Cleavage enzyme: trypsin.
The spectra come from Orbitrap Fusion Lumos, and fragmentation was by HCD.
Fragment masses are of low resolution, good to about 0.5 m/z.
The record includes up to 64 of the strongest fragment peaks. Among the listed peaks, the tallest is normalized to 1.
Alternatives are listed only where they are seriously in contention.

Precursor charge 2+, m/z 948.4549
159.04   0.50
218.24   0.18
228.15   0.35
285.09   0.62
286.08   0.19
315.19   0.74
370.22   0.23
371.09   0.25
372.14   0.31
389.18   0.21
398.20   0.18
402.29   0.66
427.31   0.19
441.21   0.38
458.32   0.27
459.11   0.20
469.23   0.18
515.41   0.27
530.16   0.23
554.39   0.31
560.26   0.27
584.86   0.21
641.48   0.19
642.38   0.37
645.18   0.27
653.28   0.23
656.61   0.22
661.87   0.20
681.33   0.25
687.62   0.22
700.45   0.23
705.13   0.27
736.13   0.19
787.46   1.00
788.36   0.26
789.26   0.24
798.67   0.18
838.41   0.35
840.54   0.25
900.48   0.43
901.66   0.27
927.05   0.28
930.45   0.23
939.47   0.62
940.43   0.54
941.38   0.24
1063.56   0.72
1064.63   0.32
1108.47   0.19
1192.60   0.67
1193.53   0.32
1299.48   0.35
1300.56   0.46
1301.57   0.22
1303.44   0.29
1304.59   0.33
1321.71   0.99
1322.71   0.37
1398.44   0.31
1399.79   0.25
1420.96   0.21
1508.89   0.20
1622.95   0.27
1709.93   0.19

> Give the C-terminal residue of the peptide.
Lysine (K).

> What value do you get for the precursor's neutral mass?
The value is 1894.895 Da, the product of (m/z − 1.00728) and 2.

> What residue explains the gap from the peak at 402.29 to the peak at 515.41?
The match is leucine or isoleucine (L/I): gap 113.12, residue mass 113.08.

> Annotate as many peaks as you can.
218.24: y2, 315.19: y3, 402.29: y4, 515.41: y5, 700.45: y7, 787.46: y8, 900.48: y9, 1063.56: y10, 1192.60: y11, 1321.71: y12, 1622.95: y15, 1709.93: y16, 389.18: b3, 1304.59: y12-NH3, 371.09: b3-H2O, 939.47: prec-H2O²⁺, 788.36: y8 13C, 901.66: y9 13C, 1064.63: y10 13C, 1193.53: y11 13C, 1322.71: y12 13C

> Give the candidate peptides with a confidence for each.
* WSDSVEEYLSNALSPAK, probability 99%

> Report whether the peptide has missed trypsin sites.
No.